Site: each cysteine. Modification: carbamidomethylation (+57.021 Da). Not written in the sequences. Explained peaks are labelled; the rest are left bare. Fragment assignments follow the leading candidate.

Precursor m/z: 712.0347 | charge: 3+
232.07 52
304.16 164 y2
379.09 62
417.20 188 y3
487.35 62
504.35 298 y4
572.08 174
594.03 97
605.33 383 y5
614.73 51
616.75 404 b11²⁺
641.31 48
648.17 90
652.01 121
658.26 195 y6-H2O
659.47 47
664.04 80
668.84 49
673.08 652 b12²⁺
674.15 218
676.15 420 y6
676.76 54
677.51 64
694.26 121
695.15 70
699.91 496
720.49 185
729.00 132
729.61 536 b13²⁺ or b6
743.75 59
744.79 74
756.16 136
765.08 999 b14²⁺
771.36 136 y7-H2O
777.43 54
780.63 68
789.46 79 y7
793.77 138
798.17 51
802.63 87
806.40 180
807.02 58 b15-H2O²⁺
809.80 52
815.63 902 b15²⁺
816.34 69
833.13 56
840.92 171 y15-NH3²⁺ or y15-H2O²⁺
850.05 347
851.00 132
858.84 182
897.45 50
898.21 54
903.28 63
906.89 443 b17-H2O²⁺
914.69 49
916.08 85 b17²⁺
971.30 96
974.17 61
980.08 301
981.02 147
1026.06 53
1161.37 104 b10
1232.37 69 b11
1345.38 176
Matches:
1. DLHAEYM[Oxidation]ATIALIATSIER | 99%
Mass error: +2.2 ppm | Explained intensity: 56% | Cleavages seen: 8 of 18 | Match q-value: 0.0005

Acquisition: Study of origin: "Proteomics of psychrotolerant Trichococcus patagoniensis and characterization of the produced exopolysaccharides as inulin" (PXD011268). Material from Trichococcus patagoniensis was analysed. The sample: strain: DSM 18806T; material: cells; treatment: growth at 30 °C; extract: French press lysate, in-gel tryptic digest; fraction: gel slice b. Enzymatic digestion was performed using trypsin. Acquired on LTQ Orbitrap with CID. The fragment scans are low resolution (about ±0.5 m/z).